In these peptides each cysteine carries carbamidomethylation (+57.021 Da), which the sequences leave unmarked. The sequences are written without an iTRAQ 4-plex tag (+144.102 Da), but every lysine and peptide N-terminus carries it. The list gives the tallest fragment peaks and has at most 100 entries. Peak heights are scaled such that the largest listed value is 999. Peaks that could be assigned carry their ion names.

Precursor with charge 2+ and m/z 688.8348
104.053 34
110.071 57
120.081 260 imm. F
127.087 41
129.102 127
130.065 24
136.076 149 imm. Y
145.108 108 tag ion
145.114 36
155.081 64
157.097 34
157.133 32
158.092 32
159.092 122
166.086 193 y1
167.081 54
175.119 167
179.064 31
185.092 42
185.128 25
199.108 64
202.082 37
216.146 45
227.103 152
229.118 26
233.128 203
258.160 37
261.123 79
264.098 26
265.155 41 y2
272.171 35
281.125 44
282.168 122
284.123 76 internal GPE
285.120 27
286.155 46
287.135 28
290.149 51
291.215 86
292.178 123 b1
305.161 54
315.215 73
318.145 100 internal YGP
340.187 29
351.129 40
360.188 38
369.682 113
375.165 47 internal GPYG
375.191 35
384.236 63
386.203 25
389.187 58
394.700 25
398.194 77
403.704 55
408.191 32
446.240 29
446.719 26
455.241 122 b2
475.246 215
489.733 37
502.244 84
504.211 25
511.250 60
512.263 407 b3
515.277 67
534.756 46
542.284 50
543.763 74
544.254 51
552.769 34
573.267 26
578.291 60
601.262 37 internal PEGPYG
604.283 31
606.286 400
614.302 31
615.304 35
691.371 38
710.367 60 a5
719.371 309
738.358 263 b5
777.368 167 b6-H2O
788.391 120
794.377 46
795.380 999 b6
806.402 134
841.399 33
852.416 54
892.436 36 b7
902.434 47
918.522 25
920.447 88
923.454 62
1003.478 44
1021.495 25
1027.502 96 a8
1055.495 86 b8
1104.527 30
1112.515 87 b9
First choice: FYGPEGPYGVF
Match probability: 99%
Could also be: none
PTMs: only the fixed ones | Molecular formula: C66[13C]3H89N12[15N]O17 | Calculated monoisotopic mass: 1375.6570 Da | Error: -1.4 ppm | Matched intensity: 40% | Backbone bonds with an ion: 9 of 10 | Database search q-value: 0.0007 | Source protein: Membrane-associated progesterone receptor component 1 (Pgrmc1, O55022) | Precursor neutral mass: 1375.655 Da | Peptide ends: one end was not made by the enzyme

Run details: In terms of species, the sample is from Mus musculus. Sample details: material: sperm; itraq mix: Cmtm4 knockout and wild type. For digestion, trypsin was used. Instrument | Q Exactive.